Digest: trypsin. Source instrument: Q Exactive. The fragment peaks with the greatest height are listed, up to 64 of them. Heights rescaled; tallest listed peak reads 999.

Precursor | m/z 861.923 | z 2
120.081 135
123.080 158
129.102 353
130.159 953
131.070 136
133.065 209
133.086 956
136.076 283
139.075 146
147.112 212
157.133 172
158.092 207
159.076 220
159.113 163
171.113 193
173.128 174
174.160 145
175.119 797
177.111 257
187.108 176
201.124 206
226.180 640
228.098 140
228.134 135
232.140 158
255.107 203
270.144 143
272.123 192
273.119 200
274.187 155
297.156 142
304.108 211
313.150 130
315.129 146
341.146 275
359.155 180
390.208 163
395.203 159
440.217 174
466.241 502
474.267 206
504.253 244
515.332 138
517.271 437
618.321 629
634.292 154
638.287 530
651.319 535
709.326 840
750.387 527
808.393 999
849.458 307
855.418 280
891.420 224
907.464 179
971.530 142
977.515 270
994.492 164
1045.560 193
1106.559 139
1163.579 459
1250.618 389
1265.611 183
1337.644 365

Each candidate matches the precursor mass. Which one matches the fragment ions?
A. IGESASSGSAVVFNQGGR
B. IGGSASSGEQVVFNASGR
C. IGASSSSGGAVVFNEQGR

Candidate B.

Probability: 99%
Identified fragments:
120.081,immonium F
158.092,y1-NH3
171.113,b2
175.119,y1
228.134,b3
232.140,y2
255.107,internal NAS-H2O
273.119,internal NAS
297.156,b4-H2O
315.129,internal GEQ
390.208,y4
474.267,internal QVVF
504.253,y5
634.292,y6-NH3
651.319,y6
750.387,y7
849.458,y8
977.515,y9
1106.559,y10
1163.579,y11
1250.618,y12
1337.644,y13